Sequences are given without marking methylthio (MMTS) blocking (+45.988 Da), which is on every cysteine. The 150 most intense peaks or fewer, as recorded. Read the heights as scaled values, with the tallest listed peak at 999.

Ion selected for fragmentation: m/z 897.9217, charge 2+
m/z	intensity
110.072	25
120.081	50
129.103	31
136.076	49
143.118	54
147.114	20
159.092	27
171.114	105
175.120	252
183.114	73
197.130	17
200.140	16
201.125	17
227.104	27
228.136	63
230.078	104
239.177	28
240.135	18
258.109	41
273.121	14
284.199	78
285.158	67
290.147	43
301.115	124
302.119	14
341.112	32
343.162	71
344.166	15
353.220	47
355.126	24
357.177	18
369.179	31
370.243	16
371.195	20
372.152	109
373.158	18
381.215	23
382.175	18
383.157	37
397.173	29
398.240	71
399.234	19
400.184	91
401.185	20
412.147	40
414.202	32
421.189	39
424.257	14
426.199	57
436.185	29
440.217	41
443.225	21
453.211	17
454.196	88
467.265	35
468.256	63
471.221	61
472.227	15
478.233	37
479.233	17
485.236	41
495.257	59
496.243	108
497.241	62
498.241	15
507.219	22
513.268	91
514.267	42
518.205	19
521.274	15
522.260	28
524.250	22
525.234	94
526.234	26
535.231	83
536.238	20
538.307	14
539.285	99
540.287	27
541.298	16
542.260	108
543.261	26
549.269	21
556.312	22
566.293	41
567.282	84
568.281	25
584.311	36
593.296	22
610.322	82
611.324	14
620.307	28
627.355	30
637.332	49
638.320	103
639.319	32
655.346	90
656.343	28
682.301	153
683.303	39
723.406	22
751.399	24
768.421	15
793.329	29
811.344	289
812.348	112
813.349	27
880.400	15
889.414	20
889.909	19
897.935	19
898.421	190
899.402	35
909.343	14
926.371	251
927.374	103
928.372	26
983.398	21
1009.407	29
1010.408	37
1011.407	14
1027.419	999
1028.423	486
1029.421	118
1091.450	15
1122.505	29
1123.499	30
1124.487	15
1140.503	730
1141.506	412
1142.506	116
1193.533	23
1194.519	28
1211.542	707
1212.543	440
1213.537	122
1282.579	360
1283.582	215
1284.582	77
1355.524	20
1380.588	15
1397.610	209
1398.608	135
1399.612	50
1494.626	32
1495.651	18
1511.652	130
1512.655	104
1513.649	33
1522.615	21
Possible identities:
  LGLNDAAITDEFNMDR (very high, 99%)
Modified residues: none
Theoretical neutral mass: 1793.8254 Da
Precursor mass error: +1.9 ppm
Explained intensity: 79%
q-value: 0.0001
Order taken from the database: L1-G2
Annotated peaks: 120.08 imm(F); 143.12 a2; 171.11 b2; 175.12 y1; 200.14 internal LN-CO; 228.14 internal LN; 230.08 internal ND; 258.11 internal DAA; 273.12 y2-NH3; 284.20 b3; 285.16 internal GLN; 290.15 y2; 301.12 internal NDA; 302.12 internal NDA isotope; 343.16 internal LND; 344.17 internal LND isotope; 371.20 internal DAAI; 372.15 internal NDAA; 373.16 internal NDAA isotope; 381.22 b4-NH3; 398.24 b4; 400.18 internal GLND; 401.19 internal GLND isotope; 414.20 internal LNDA; 421.19 y3; 495.26 b5-H2O; 496.24 b5-NH3; 513.27 b5; 514.27 b5 isotope; 518.21 y4-NH3; 535.23 y4; 536.24 y4 isotope; 556.31 a6; 566.29 b6-H2O; 567.28 b6-NH3; 568.28 b6-NH3 isotope; 584.31 b6; 637.33 b7-H2O; 638.32 b7-NH3; 639.32 b7-NH3 isotope; 655.35 b7; 682.30 y5; 683.30 y5 isotope; 751.40 b8-NH3; 768.42 b8; 793.33 y6-H2O; 811.34 y6; 812.35 y6 isotope; 813.35 y6 2nd isotope; 889.41 p-NH3 2+; 889.91 p-NH3 2+ isotope; 909.34 y7-NH3; 926.37 y7; 927.37 y7 isotope; 928.37 y7 2nd isotope; 1009.41 y8-H2O; 1027.42 y8; 1028.42 y8 isotope; 1029.42 y8 2nd isotope; 1140.50 y9; 1141.51 y9 isotope; 1142.51 y9 2nd isotope; 1193.53 y10-H2O; 1194.52 y10-NH3; 1211.54 y10; 1212.54 y10 isotope; 1213.54 y10 2nd isotope; 1282.58 y11; 1283.58 y11 isotope; 1284.58 y11 2nd isotope; 1380.59 y12-NH3; 1397.61 y12; 1398.61 y12 isotope; 1399.61 y12 2nd isotope; 1494.63 y13-NH3; 1511.65 y13; 1512.66 y13 isotope; 1513.65 y13 2nd isotope

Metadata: Derived from Saccharomyces cerevisiae. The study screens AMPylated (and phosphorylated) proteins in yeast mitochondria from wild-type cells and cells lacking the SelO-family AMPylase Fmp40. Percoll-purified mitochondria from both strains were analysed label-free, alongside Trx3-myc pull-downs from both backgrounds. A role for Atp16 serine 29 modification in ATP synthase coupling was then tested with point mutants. Conditions of this sample: material: mitochondria; method: Orbitrap Exploris 480, DDA positive mode. Enzymatic digestion was performed using trypsin.